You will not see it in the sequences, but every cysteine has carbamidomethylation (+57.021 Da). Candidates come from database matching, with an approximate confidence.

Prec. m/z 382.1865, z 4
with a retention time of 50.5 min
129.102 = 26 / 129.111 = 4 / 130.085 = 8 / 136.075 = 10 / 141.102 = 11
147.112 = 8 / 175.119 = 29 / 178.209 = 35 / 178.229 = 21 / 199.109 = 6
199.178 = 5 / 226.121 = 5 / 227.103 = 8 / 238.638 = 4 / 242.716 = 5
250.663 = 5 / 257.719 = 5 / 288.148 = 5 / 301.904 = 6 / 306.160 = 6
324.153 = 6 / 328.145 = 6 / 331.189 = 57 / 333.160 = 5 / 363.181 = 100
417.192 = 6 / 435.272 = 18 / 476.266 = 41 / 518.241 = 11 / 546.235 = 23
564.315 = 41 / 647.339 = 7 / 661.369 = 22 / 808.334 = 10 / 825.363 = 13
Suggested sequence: MREEFDK(+114.04)IGMR
Confidence in the match: 0.99
Other candidates: none
Share of listed intensity explained: 41%
Cleavages seen: 8 of 10
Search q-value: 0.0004
From protein: Cleavage and polyadenylation specificity factor subunit 5 (NUDT21, O43809)
Residues: 67-77
Order taken from the database: M1-R2, F5-D6
Marked peaks:
| m/z | ion |
|---|---|
| 175.12 | y1 |
| 306.16 | y2 |
| 363.18 | y3 |
| 476.27 | y4 |
| 238.64 | y4²⁺ |
| 288.15 | b2 |
| 417.19 | b3 |
| 546.24 | b4 |
| 808.33 | b6 |
| 518.24 | a4 |

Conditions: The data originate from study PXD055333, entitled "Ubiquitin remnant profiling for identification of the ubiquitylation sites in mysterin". Sample: Homo sapiens. Recorded for this sample: strain: HEK293T; material: cells; extract: K-ε-GG ubiquitin remnant peptide enrichment. The protein sample was treated with trypsin for digestion. Instrument and fragmentation method: Orbitrap Fusion Lumos, HCD.